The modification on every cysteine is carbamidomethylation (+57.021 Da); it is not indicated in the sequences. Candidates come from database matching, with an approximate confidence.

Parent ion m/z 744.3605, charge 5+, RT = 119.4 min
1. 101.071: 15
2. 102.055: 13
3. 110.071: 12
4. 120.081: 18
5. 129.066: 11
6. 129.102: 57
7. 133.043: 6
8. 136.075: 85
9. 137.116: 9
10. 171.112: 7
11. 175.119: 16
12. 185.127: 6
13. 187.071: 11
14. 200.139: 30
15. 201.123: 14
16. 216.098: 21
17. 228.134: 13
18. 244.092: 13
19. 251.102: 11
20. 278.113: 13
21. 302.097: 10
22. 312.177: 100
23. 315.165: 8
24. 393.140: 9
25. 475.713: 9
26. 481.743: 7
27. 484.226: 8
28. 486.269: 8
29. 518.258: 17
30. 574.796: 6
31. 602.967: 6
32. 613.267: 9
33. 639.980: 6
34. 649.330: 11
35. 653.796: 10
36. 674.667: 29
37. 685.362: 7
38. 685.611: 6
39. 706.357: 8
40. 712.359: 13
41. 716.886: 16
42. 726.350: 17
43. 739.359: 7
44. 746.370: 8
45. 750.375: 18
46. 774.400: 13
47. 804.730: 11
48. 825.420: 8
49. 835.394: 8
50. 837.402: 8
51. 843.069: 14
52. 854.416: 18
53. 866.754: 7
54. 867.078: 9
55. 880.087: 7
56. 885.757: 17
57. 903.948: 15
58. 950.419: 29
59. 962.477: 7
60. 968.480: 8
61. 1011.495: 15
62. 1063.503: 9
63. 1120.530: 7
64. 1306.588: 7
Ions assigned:
175.119	y(1)+ +R
312.177	y(2)+ +H
484.226	y(4)+ +GD
613.267	y(5)+ +E
726.350	y(6)+ +I
825.420	y(7)+ +V
962.477	y(8)+ +H
481.743	y(8)++
574.796	y(10)++ +SV
716.886	y(13)++ +GKV
774.400	y(14)++ +D
854.416	y(15)++ +C
903.948	y(16)++ +V
602.967	y(16)+++
1011.495	y(18)++ +SQ
674.667	y(18)+++
712.359	y(19)+++ +L
750.375	y(20)+++ +N
804.730	y(21)+++ +Y
843.069	y(22)+++ +D
866.754	y(23)+++ +A
885.757	y(24)+++ +G
200.139	b(2)+ +AK
486.269	b(6)+
649.330	b(7)+ +Y
706.357	b(8)+ +G
835.394	b(9)+ +E
950.419	b(10)+ +D
475.713	b(10)++
1063.503	b(11)+ +L
1120.530	b(12)+ +G
1306.588	b(14)+ +AD
653.796	b(14)++
129.066	internal GA
171.112	internal LG
187.071	internal GE
201.123	internal LS
216.098	internal SQ
228.134	internal NL
244.092	internal GAD
278.113	internal YN
302.097	internal GED
315.165	internal NLS
393.140	internal DYN
101.071	imm Q
102.055	imm E
110.071	imm H
133.043	imm C(cam)
136.075	imm Y
Interpretation: AKTGGAYGEDLGADYNLSQVCDGKVSVHVIEGDHR
Certainty: 99%
PTMs: only the fixed ones | Molecular formula: C157H245N47O56S | Monoisotopic mass: 3716.7489 Da | Precursor error: +4.6 ppm | Explained intensity: 81% | Cleavages seen: 25 of 34 | Protein: Fatty acid synthase (FASN, P49327) | Location: 2448-2482 | Organism: Homo sapiens | Neutral mass: 3716.766 Da

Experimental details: The biological material was derived from Homo sapiens. Experimental condition: material: prostate tissue (FFPE radical prostatectomy); extract: whole cell protein extract, SAX fractionated; method: Super-SILAC spike-in reference, Q Exactive. Digestion protease: trypsin. Fragmentation was carried out by HCD.